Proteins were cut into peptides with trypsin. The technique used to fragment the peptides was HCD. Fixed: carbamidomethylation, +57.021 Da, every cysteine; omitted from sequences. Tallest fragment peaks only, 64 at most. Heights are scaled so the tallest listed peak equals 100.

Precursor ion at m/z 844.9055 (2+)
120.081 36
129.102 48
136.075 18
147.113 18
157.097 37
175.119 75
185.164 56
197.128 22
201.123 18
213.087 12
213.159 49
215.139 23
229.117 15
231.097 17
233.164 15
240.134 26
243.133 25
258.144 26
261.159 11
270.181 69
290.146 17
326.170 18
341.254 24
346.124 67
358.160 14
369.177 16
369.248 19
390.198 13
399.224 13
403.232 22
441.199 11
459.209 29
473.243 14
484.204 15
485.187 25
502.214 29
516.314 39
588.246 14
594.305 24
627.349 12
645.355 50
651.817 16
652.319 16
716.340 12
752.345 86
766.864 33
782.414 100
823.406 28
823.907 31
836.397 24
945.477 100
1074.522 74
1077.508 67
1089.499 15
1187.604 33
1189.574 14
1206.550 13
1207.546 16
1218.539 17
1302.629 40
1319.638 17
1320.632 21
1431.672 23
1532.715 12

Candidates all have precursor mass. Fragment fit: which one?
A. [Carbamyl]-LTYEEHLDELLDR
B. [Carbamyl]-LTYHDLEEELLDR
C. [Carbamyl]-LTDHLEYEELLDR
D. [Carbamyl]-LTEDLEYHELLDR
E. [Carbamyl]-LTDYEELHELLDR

Answer: D, [Carbamyl]-LTEDLEYHELLDR.

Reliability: high, 99%
Peaks accounted for: a1 129.102 | imm(Y) 136.075 | b1 157.097 | y1 175.119 | int DL-CO 201.123 | int TE-H2O 213.087 | int LE-CO 215.139 | int DL 229.117 | int TE 231.097 | b2-H2O 240.134 | int LE 243.133 | b2 258.144 | y2 290.146 | int TED 346.124 | int EDL 358.160 | b3-H2O 369.177 | y3 403.232 | int TEDL 459.209 | y7²⁺ 473.243 | b4-H2O 484.204 | b4 502.214 | y4 516.314 | y9²⁺ 594.305 | y5-H2O 627.349 | y5 645.355 | y10²⁺ 651.817 | y10²⁺ M+1 652.319 | y11²⁺ 716.340 | y12²⁺ 766.864 | y6 782.414 | precursor-NH3²⁺ 836.397 | y7 945.477 | y8 1074.522 | y9 1187.604 | y10 1302.629 | y11 1431.672 | y12 1532.715